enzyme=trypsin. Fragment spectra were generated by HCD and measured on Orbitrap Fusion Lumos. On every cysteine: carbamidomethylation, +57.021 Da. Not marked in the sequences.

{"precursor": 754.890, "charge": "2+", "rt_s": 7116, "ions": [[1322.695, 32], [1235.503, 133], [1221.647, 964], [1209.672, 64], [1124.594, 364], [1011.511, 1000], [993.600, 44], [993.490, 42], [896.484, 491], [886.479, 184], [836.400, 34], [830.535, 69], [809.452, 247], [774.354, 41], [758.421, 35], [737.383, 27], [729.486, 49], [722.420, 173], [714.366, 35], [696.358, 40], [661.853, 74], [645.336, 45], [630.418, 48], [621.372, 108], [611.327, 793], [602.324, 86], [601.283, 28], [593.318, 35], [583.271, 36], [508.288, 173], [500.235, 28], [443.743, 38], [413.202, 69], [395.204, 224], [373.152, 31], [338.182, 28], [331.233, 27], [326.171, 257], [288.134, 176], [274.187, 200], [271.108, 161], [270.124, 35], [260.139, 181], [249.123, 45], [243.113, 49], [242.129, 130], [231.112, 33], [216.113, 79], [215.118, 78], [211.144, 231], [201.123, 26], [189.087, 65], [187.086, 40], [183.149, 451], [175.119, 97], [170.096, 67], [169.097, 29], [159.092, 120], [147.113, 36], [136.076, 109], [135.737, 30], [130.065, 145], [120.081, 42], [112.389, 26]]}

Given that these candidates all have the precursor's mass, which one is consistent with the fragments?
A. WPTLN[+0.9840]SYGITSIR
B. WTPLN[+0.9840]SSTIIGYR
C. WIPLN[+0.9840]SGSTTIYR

B, WTPLN[+0.9840]SSTIIGYR.

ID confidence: 99%
Peak identities: 136.076 (immonium Y) | 159.092 (immonium W) | 175.119 (y1) | 183.149 (PL-CO internal) | 189.087 (ST internal) | 211.144 (PL internal) | 260.139 (a2) | 270.124 (b2-H2O) | 288.134 (b2) | 326.171 (PLN[+0.9840] internal) | 338.182 (y2) | 395.204 (y3) | 413.202 (PLN[+0.9840]S internal) | 500.235 (PLN[+0.9840]SS internal) | 508.288 (y4) | 601.283 (PLN[+0.9840]SST internal) | 602.324 (y11-H2O++) | 611.327 (y11++) | 621.372 (y5) | 661.853 (y12++) | 722.420 (y6) | 809.452 (y7) | 896.484 (y8) | 1011.511 (y9) | 1124.594 (y10) | 1221.647 (y11) | 1322.695 (y12)